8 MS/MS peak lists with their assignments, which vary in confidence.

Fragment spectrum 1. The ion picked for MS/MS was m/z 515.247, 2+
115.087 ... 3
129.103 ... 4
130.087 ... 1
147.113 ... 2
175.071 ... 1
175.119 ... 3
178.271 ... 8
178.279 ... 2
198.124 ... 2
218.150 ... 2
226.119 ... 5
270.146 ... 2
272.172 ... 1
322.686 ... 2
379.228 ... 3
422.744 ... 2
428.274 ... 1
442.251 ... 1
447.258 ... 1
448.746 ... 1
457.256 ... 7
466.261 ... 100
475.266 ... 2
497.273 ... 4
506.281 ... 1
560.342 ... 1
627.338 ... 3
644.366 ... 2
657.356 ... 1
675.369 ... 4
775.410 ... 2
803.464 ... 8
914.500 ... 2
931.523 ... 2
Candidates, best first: {"RS(+79.97)SLFSPR": 0.50, "RSSLFS(+79.97)PR": 0.30, "RSS(+79.97)LFSPR": 0.20}
Peaks accounted for (first sequence): 466.261 -> prec-H3PO4 2+; 175.119 -> y1; 775.410 -> y7-H3PO4; 506.281 -> y4; 272.172 -> y2

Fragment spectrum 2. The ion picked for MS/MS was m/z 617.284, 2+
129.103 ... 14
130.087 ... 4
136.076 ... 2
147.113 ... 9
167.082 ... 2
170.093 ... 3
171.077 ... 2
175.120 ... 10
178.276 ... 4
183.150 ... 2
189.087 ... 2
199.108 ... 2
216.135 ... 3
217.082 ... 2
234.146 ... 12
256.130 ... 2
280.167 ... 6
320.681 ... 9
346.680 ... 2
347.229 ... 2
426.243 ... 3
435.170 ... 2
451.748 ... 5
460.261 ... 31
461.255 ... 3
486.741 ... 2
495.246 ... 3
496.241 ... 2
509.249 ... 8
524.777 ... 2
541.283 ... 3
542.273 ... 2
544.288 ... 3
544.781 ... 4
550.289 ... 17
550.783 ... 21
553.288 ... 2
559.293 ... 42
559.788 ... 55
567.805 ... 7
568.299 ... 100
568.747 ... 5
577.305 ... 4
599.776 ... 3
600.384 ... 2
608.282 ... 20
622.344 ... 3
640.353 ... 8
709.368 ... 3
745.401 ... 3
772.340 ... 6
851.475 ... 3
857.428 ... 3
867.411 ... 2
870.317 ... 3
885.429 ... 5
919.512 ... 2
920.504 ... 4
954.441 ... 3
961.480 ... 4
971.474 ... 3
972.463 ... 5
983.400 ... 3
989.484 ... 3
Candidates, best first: {"QSS(+79.97)SRFNLSK": 0.50, "QS(+79.97)SSRFNLSK": 0.50}
Peaks accounted for (first sequence): 568.299 -> prec-H3PO4 2+; 608.282 -> prec-H2O 2+; 129.103 -> y1-H2O; 234.146 -> y2; 147.113 -> y1; 130.087 -> y1-NH3; 920.504 -> y8-H3PO4; 989.484 -> b9-H3PO4; 216.135 -> y2-H2O; 851.475 -> y7; 495.246 -> b9-H3PO4 2+; 870.317 -> b7-NH3; 426.243 -> y7 2+; 983.400 -> b8-NH3; 347.229 -> y3; 435.170 -> b7-H2O 2+

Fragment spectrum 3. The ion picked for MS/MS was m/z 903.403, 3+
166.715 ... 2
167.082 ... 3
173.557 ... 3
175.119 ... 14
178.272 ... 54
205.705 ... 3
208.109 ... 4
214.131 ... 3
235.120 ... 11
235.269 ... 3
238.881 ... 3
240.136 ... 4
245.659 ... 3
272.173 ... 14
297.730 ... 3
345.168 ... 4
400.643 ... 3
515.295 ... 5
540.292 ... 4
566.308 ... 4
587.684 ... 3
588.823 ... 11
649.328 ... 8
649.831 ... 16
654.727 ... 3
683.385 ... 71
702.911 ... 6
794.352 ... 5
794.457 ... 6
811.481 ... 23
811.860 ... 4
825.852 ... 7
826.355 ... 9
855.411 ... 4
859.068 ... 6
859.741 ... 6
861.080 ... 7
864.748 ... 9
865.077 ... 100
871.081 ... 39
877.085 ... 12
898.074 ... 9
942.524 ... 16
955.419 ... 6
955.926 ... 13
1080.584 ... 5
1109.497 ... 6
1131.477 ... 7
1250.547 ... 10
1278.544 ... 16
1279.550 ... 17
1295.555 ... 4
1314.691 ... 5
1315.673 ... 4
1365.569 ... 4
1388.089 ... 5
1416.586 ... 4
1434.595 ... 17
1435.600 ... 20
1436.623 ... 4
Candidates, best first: {"GRENYSSYSSFSS(+79.97)PHMKPAPVGSR": 0.90, "GRENYSSYSSFS(+79.97)SPHMKPAPVGSR": 0.05}
Monoisotopic mass: 2707.1850 Da
Backbone bonds with an ion: 12 of 23
Peaks accounted for (first sequence): 683.385 -> y7; 811.481 -> y8; 1435.600 -> b13-H3PO4 isotope; 1279.550 -> b11 isotope; 1434.595 -> b13-H3PO4; 1278.544 -> b11; 942.524 -> y9; 175.119 -> y1; 588.823 -> y11 2+; 1250.547 -> a11; 1131.477 -> b10; 794.457 -> y8-NH3; 515.295 -> y5; 794.352 -> b7; 540.292 -> y10 2+; 1436.623 -> b13-H3PO4 2nd isotope; 1365.569 -> b12; 214.131 -> b2

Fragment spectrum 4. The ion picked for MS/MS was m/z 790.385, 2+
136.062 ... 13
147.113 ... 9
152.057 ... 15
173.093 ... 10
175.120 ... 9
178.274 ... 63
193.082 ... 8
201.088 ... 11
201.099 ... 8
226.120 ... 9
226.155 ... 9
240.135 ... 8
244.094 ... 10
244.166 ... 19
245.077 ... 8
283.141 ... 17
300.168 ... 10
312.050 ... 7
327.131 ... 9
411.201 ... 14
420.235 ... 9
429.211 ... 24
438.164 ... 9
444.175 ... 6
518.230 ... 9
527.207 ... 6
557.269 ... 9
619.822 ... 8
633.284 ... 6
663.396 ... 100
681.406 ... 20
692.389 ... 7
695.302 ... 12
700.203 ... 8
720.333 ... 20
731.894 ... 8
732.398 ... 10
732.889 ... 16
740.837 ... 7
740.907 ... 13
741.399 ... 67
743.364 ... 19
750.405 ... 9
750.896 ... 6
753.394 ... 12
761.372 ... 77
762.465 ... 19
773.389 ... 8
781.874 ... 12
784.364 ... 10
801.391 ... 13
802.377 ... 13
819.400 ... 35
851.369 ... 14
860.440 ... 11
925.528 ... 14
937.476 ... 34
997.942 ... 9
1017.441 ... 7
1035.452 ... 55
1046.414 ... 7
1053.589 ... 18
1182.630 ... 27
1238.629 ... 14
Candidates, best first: {"NGKEQYVPPRS(+79.97)PK": 0.99}
Monoisotopic mass: 1578.7556 Da
Backbone bonds with an ion: 7 of 12
Peaks accounted for: 663.396 -> y6-H3PO4; 761.372 -> y6; 741.399 -> prec-H3PO4 2+; 819.400 -> b7; 1182.630 -> y10-H3PO4; 429.211 -> b4; 720.333 -> b6; 762.465 -> y7-H3PO4; 244.166 -> y2; 743.364 -> y6-H2O; 1053.589 -> y9-H3PO4; 283.141 -> b3-NH3; 411.201 -> b4-H2O; 1238.629 -> b11-H3PO4; 925.528 -> y8-H3PO4; 802.377 -> b7-NH3; 801.391 -> b7-H2O; 781.874 -> prec-NH3 2+; 860.440 -> y7; 300.168 -> b3; 557.269 -> b5; 226.155 -> y2-H2O; 147.113 -> y1; 619.822 -> b11-H3PO4 2+

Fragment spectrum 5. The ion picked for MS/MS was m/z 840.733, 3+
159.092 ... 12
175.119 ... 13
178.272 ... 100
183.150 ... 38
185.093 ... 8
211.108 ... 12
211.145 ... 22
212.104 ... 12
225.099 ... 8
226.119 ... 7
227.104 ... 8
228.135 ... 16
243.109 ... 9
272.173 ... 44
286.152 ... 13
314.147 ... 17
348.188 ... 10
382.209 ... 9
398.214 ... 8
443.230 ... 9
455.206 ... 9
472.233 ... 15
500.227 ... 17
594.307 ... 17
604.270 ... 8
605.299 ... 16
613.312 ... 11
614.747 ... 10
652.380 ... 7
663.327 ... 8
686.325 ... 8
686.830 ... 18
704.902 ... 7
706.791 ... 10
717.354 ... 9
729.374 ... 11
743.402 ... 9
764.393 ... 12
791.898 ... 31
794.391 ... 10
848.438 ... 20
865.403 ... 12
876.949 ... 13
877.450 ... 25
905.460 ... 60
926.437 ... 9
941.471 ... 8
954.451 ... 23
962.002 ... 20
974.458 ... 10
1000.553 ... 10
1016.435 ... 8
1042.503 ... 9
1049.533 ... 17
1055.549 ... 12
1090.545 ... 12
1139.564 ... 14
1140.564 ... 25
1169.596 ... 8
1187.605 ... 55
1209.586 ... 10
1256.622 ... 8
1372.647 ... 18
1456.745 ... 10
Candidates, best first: not identified

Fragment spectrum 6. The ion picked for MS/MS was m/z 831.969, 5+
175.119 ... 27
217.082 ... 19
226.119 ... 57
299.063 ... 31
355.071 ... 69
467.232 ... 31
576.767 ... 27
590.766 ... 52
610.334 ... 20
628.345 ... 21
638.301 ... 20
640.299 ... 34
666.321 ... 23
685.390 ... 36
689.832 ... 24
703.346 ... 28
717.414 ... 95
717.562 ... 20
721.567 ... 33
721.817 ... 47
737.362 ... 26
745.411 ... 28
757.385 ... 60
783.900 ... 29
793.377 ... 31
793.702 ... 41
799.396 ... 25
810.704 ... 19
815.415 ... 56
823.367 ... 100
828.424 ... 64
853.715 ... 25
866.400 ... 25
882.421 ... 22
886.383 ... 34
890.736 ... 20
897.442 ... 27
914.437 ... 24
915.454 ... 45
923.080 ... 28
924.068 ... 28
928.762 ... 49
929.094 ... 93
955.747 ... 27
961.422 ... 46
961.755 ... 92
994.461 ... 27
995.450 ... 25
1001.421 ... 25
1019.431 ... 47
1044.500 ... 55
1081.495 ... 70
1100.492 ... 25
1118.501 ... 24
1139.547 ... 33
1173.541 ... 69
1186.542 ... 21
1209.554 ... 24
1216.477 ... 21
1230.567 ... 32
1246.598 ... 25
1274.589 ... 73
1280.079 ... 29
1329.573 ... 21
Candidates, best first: {"TDRVGVEASEETPQTSS(+79.97)SSARPGTPSDHQSQEASQFER": 0.20, "TDRVGVEASEETPQTS(+79.97)SSSARPGTPSDHQSQEASQFER": 0.20, "TDRVGVEASEETPQTSSS(+79.97)SARPGTPSDHQSQEASQFER": 0.15, "TDRVGVEASEETPQTSSSSARPGT(+79.97)PSDHQSQEASQFER": 0.15}
Peaks accounted for (first sequence): 823.367 -> y14 2+; 961.755 -> y26 3+ isotope; 1274.589 -> b12; 1081.495 -> y9; 1173.541 -> b11; 828.424 -> b8; 757.385 -> b7; 226.119 -> y3 2+; 1044.500 -> b10; 961.422 -> y26 3+; 915.454 -> b9; 886.383 -> y24 3+; 1280.079 -> y24-H3PO4 2+; 175.119 -> y1; 994.461 -> y8; 897.442 -> b9-H2O; 737.362 -> y6; 1246.598 -> a12; 995.450 -> y8 isotope; 866.400 -> y7; 1209.554 -> y10; 666.321 -> y5; 628.345 -> b6; 610.334 -> b6-H2O; 217.082 -> b2

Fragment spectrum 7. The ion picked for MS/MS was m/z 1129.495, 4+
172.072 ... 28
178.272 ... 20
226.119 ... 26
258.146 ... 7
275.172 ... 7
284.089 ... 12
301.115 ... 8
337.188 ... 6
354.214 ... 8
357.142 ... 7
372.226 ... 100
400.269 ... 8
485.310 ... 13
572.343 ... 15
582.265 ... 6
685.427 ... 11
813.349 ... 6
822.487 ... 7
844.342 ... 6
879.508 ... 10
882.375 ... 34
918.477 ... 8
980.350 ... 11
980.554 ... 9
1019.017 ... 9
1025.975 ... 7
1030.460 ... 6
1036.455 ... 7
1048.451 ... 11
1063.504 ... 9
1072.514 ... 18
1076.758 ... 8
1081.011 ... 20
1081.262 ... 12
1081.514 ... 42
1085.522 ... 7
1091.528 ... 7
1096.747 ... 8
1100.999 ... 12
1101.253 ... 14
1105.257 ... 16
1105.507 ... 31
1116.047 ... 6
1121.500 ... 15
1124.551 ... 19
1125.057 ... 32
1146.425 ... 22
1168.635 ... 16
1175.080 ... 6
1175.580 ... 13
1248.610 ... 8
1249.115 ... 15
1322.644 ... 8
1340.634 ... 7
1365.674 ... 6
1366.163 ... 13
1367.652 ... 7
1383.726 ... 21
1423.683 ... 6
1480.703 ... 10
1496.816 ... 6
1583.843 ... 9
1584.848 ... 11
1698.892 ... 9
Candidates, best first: {"GNEPGSDRS(+79.97)PS(+79.97)PSKNDSFFTPDSNHNSLSQSTTGHLSLPQK": 0.85, "GNEPGSDRS(+79.97)PSPS(+79.97)KNDSFFTPDSNHNSLSQSTTGHLSLPQK": 0.05, "GNEPGS(+79.97)DRSPS(+79.97)PSKNDSFFTPDSNHNSLSQSTTGHLSLPQK": 0.05}
Monoisotopic mass: 4513.9449 Da
Backbone bonds with an ion: 20 of 40
Peaks accounted for (first sequence): 372.226 -> y3; 882.375 -> b9-H3PO4; 1125.057 -> y21 2+ isotope; 172.072 -> b2; 226.119 -> int(PQ); 1146.425 -> b11-H3PO4; 1383.726 -> y13; 1124.551 -> y21 2+; 1168.635 -> y11; 572.343 -> y5; 1249.115 -> y23 2+ isotope; 1175.580 -> y22 2+ isotope; 485.310 -> y4; 1366.163 -> y25 2+ isotope; 284.089 -> b3-NH3; 1584.848 -> y15 isotope; 980.350 -> b9; 685.427 -> y6; 879.508 -> y8; 1583.843 -> y15; 980.554 -> y9; 354.214 -> y3-H2O; 1248.610 -> y23 2+; 301.115 -> b3; 357.142 -> int(PGSD); 275.172 -> y2; 258.146 -> y2-NH3; 822.487 -> y7; 1116.047 -> y21-NH3 2+; 1496.816 -> y14; 1175.080 -> y22 2+; 1365.674 -> y25 2+; 844.342 -> b16-H3PO4 2+; 813.349 -> b8

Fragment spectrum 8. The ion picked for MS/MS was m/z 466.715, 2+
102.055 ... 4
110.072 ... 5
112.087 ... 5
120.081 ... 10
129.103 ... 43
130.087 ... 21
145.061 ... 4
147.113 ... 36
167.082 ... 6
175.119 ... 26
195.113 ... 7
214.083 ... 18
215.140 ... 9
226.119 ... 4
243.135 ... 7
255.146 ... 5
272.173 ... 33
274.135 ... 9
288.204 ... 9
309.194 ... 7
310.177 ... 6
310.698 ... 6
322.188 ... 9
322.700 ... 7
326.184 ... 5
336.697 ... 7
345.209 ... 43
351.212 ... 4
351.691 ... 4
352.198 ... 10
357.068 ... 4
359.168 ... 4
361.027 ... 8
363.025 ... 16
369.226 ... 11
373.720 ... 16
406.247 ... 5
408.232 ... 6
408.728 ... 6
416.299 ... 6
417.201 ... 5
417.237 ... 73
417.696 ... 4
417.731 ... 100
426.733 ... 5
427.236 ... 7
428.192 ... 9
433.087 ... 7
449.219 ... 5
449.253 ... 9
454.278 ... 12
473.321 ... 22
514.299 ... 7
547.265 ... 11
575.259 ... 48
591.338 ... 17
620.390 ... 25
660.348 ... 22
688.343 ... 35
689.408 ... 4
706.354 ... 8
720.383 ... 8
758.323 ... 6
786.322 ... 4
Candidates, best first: {"KDS(+79.97)SFIR": 0.60, "KDSS(+79.97)FIR": 0.35}
Peaks accounted for (first sequence): 417.731 -> prec-H3PO4 2+; 175.119 -> y1; 660.348 -> b6-H3PO4; 591.338 -> y5-H3PO4; 547.265 -> b5-H3PO4; 120.081 -> immonium F; 288.204 -> y2; 274.135 -> b5-H3PO4 2+; 706.354 -> y6-H3PO4; 758.323 -> b6; 112.087 -> immonium R-NH3; 226.119 -> b2-H2O; 786.322 -> y6-H2O

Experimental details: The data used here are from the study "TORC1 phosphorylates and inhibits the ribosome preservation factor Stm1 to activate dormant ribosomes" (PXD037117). Species listed for the study: Saccharomyces cerevisiae and Homo sapiens. Acquired on Orbitrap Fusion Lumos.